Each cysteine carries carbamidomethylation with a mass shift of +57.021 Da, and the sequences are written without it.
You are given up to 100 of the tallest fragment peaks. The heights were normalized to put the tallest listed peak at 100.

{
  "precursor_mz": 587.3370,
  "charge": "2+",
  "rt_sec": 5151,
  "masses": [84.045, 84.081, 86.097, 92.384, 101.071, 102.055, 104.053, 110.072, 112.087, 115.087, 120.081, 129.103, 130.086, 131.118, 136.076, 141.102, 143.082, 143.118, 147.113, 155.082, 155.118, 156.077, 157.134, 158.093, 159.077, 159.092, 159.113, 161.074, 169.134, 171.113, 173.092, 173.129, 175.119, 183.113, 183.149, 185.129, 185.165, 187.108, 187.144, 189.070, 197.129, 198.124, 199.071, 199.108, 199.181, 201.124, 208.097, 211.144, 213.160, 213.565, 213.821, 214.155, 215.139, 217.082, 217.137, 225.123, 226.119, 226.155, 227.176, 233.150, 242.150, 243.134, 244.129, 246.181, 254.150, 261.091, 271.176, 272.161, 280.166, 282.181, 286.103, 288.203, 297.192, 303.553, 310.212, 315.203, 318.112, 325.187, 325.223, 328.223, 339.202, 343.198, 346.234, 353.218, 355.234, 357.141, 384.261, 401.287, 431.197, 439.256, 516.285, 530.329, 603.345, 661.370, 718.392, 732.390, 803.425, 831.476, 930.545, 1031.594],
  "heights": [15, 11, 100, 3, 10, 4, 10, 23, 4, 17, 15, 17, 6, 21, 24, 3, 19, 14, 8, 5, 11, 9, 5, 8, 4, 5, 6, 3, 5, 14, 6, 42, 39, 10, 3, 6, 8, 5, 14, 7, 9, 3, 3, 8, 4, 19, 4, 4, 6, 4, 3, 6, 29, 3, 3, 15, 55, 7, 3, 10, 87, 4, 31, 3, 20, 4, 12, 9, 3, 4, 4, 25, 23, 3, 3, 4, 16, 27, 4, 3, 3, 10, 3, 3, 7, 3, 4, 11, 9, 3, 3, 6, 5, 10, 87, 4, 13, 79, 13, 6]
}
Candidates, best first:
1. AATVIGMEILR, 99%
Mods: none
Formula: C51H92N14O15S
Theoretical neutral mass: 1172.6587 Da
Precursor mass error: +0.6 ppm
Matched intensity: 65%
Cleavages seen: 9 of 10
Source protein: Global transcriptional regulator CodY (codY, P63843)
Protein positions: 146-156
Observed mass: 1172.659 Da
Specificity: one end was not made by the enzyme
Residues whose order the peaks leave open: none
What each peak is: 175.119 -> y1, 288.203 -> y2, 401.287 -> y3, 530.329 -> y4, 661.370 -> y5, 718.392 -> y6, 831.476 -> y7, 930.545 -> y8, 1031.594 -> y9, 143.082 -> b2, 244.129 -> b3, 343.198 -> b4, 158.093 -> y1-17, 271.176 -> y2-17, 384.261 -> y3-17, 226.119 -> b3-18, 325.187 -> b4-18, 115.087 -> a2, 315.203 -> a4, 143.118 -> int IG-28, 155.082 -> int AT-18, 161.074 -> int GM-28, 171.113 -> int IG, 173.092 -> int AT, 173.129 -> int TV-28, 183.113 -> int TV-18, 185.165 -> int VI-28, 189.070 -> int GM, 199.181 -> int IL-28, 201.124 -> int TV, 213.160 -> int VI, 215.139 -> int EI-28, 225.123 -> int EI-18, 227.176 -> int IL, 243.134 -> int EI, 254.150 -> int ATV-18, 261.091 -> int ME, 272.161 -> int ATV, 318.112 -> int GME, 431.197 -> int IGME, 84.045 -> E-18 immonium, 86.097 -> L/I immonium, 102.055 -> E immonium, 104.053 -> M immonium, 112.087 -> R-17 immonium

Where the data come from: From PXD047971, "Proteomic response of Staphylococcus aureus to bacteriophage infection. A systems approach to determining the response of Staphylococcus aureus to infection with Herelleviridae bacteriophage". Species of origin: Staphylococcus aureus. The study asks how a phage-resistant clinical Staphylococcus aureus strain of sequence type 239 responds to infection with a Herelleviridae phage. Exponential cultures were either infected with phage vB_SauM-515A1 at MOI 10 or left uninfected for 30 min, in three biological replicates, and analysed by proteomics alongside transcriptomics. Sample details: strain: SA191REV (sequence type 239); material: cells; medium: LB. The protease here was trypsin. These spectra were measured on Q Exactive HF.